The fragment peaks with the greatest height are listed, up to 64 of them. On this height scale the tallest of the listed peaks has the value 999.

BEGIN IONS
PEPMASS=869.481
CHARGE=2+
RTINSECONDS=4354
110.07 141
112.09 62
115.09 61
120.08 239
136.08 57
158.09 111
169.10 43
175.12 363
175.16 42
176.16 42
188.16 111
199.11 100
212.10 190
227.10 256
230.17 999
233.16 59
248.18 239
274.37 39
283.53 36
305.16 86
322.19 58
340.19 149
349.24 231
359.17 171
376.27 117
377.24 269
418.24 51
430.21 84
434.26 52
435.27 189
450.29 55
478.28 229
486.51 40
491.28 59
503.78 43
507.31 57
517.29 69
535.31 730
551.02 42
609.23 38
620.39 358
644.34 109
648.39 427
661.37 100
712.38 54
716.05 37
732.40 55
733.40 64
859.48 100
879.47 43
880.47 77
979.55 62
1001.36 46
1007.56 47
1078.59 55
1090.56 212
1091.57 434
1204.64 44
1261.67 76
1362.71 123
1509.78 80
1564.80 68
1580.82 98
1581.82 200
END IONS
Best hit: [+229.1629]-FTGIPNFAPELFR
Estimated probability: 99%
PTMs: a TMT 6/10/11-plex tag on the N-terminus | Formula: C81[13C]4H125N18[15N]O20 | Intensity explained: 69% | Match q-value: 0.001 | Precursor neutral mass: 1736.947 Da | Order not shown by the fragments: P5-N6, P9-E10
Labelled peaks: immonium R-NH3 = 112.09; immonium F = 120.08; y1-NH3 = 158.09; int(AP) = 169.10; y1 = 175.12; int(PE-CO) = 199.11; int(PN) = 212.10; int(PE) = 227.10; cleaved tag = 230.17; y2-NH3 = 305.16; y2 = 322.19; int(PEL) = 340.19; a1 = 349.24; int(PNF) = 359.17; b1 = 377.24; y3-NH3 = 418.24; int(PNFA) = 430.21; y3 = 435.27; a2 = 450.29; b2 = 478.28; a3 = 507.31; b3-H2O = 517.29; b3 = 535.31; a4 = 620.39; y5-NH3 = 644.34; b4 = 648.39; y5 = 661.37; y6 = 732.40; b6 = 859.48; y7 = 879.47; y9 = 1090.56

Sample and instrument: The peptides come from proteins digested with trypsin.